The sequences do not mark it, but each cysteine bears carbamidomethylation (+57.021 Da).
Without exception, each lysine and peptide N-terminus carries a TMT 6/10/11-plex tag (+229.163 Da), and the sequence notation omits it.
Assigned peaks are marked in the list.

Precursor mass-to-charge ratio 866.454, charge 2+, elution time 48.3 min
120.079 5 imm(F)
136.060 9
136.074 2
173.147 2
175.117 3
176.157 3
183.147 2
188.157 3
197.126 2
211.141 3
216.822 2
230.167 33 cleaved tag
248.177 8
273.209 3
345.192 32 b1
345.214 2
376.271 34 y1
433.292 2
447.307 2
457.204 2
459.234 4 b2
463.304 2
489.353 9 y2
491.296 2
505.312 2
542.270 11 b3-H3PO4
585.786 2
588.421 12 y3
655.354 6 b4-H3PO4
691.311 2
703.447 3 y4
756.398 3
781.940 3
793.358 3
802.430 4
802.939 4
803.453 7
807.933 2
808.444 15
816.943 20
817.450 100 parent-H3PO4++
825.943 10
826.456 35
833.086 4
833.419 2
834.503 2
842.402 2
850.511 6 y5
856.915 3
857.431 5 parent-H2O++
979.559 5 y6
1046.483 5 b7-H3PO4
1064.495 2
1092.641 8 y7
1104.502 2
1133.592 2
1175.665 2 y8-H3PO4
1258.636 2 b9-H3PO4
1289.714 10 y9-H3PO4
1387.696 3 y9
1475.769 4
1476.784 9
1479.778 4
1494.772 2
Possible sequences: {"DNT[+79.9663]IEFDVLK": "secure"}
Modified residues: phosphorylation on T3 | Matched intensity: 59% | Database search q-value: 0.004 | From protein: UPF0297 protein CA_C1679 (CA_C1679, Q97IG2) | Position in protein: 7-16 | Cleavage: one end was not made by the enzyme | Residues the ladder does not order: none

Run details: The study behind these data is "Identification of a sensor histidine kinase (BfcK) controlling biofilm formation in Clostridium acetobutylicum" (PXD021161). The sample comes from Clostridium acetobutylicum. Recorded for this sample: medium: P2 fermentation medium. Proteins were cut into peptides with trypsin. Fragmentation was carried out by HCD, with Q Exactive as the instrument.